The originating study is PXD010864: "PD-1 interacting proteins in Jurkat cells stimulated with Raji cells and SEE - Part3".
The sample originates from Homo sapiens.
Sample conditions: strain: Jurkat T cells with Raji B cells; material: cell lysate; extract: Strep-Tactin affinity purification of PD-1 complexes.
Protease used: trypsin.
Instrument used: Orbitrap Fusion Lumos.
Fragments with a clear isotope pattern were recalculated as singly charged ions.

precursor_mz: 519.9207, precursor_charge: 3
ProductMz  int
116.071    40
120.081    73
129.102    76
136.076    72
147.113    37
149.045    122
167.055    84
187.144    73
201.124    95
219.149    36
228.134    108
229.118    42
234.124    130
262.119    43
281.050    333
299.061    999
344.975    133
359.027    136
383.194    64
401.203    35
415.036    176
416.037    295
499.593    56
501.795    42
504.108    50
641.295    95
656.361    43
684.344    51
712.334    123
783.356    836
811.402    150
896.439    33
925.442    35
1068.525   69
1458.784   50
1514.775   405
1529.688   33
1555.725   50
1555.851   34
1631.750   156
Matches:
1) NFDLTAIPC[Carbamidomethyl]ANH[Carbamidomethyl]K 35%
Neutral mass: 1556.740 Da
Peak labels:
m/z 120.081: imm. F
m/z 129.102: y1-H2O
m/z 147.113: y1
m/z 234.124: a2
m/z 262.119: b2
m/z 401.203: internal DLTA
m/z 783.356: y6
m/z 896.439: y7
m/z 1068.525: y9